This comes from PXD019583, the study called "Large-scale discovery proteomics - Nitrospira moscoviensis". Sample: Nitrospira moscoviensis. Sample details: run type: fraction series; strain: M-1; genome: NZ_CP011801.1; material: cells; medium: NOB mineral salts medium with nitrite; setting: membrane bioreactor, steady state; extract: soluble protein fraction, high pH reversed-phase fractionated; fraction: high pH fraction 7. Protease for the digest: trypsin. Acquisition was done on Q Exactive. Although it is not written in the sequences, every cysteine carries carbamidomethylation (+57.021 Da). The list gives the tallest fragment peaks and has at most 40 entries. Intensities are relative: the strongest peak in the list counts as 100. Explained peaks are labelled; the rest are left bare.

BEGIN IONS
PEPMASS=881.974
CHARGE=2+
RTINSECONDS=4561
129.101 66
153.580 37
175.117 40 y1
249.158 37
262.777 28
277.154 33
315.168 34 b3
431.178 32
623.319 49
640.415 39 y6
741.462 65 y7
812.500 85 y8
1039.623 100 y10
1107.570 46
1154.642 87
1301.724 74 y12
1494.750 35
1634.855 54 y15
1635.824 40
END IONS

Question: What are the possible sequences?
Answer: KGEFFDNLATGPLVVR
Probability: 0.99

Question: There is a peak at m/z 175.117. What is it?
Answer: The ion y1 accounts for m/z 175.117: the last residue (R), charge 1+.

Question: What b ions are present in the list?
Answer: b3.

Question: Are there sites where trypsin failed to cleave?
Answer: Cleavage did not occur after K1; the total is 1.

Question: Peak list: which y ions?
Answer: y1, y6, y7, y8, y10, y12 and y15.